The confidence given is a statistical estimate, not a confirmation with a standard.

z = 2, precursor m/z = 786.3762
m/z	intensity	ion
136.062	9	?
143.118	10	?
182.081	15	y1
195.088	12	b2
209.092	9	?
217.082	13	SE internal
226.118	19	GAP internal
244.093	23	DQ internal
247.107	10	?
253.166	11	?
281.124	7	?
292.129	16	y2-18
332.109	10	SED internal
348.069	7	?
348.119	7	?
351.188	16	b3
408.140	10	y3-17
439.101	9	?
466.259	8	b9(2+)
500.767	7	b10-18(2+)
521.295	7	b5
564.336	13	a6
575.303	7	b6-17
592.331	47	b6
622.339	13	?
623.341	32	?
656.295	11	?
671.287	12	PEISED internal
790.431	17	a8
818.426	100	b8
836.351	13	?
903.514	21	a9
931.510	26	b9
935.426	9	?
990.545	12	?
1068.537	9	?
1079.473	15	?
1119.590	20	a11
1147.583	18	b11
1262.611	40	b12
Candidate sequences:
* GHRIGAPEISEDQY | 99%
Modified residues: none | Calculated mass: 1570.7376 Da | Precursor error: +0.2 ppm | Matched intensity: 71% | Bond coverage: 9 of 13 | Protein's organism: Caenorhabditis elegans | Residues the ladder does not order: G1-H2, I4-G5, P7-E8, S10-E11

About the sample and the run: The sample originates from Caenorhabditis elegans. Sample details: strain: syp-4::ha(ie29); gfp::cosa-1(meIs8); genotype: HA-tagged SYP-4, GFP-tagged COSA-1; material: meiotic nuclei from germline; time: young adult (48 hours after L1); medium: peptone-enriched nematode growth medium with E. coli OP50; treatment: bait: anti-HA antibody (SYP-4::HA); extract: anti-HA immunoprecipitation, in-gel digestion. Proteins were proteolysed with chymotrypsin.